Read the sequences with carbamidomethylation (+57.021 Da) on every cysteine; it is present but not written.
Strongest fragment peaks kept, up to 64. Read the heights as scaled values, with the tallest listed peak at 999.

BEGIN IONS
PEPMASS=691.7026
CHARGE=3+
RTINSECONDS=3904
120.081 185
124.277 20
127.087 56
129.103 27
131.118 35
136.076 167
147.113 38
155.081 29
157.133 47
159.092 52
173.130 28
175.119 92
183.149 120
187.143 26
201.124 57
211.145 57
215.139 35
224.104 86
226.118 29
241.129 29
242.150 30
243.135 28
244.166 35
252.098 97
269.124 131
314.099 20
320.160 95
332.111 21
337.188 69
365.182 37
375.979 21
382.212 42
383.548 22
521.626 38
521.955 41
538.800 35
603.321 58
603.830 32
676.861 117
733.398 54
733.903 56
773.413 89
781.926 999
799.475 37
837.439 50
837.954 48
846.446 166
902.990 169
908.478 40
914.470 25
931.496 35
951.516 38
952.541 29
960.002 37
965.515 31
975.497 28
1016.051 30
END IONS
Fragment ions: 120.081 Imm-F | 127.087 a1 | 136.076 Imm-Y | 155.081 b1 | 175.119 y1 | 183.149 int. PL-CO | 211.145 int. PL | 215.139 int. LE-CO | 241.129 a2 | 243.135 int. LE | 252.098 b2-NH3 | 269.124 b2 | 365.182 b3-NH3 | 382.212 b3 | 538.800 y8++ | 603.321 y9++ | 676.861 y10++ | 733.398 y11++ | 733.903 y11++ M+1 | 773.413 y12-NH3++ | 781.926 y12++ | 837.439 y13-H2O++ | 846.446 y13++ | 902.990 y14++ | 931.496 y7-NH3 | 960.002 y15++
Top candidate: [Delta:H(2)C(2)]-QNLEPLFEQYINNLRR
How sure: very likely, 90%
Mods: an acetaldehyde adduct on the N-terminus
Bonds covered: 9 of 15
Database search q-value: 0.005

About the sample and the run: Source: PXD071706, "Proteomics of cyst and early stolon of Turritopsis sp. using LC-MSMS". The digesting enzyme was trypsin. MS instrument: LTQ Orbitrap | fragmentation: HCD.